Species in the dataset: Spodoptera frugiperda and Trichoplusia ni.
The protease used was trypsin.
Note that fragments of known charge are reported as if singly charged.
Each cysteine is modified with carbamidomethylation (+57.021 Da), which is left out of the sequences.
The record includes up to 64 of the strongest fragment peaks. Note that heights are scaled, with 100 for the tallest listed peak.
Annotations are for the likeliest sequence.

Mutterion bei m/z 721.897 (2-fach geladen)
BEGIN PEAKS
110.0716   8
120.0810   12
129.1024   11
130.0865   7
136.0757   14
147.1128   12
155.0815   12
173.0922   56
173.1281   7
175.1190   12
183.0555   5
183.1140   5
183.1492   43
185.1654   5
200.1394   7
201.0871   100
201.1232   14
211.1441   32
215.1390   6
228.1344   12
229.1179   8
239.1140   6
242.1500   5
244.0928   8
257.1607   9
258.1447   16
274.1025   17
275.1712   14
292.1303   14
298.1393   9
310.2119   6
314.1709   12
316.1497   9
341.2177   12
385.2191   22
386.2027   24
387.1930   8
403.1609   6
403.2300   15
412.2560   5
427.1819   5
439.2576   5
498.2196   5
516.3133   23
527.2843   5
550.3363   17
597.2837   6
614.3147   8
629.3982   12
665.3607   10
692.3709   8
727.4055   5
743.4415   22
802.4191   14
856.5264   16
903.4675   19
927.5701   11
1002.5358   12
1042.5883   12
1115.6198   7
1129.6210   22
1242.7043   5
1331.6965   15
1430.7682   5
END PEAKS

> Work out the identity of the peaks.
147.11 = y1+ +K | 275.17 = y2+ +Q | 403.23 = y3+ +Q | 516.31 = y4+ +L | 629.40 = y5+ +L | 743.44 = y6+ +N | 856.53 = y7+ +L | 927.57 = y8+ +A | 1042.59 = y9+ +D | 1129.62 = y10+ +S | 1242.70 = y11+ +L | 201.09 = b2+ +AE | 314.17 = b3+ +L | 129.10 = y1-H2O+ | 130.09 = y1-NH3+ | 257.16 = y2-H2O+ | 258.14 = y2-NH3+ | 385.22 = y3-H2O+ | 386.20 = y3-NH3+ | 498.22 = b5-H2O+ | 173.09 = a2+ | 173.13 = LS-CO internal | 183.11 = LS-H2O internal | 200.14 = LN-CO internal | 201.12 = LS internal | 228.13 = LN internal | 242.15 = LQ internal | 274.10 = SDA internal | 298.14 = LSD-H2O internal | 316.15 = LSD internal | 341.22 = LNL internal | 412.26 = ALNL internal

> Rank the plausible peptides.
{"AELSDALNLLQQK": 0.99}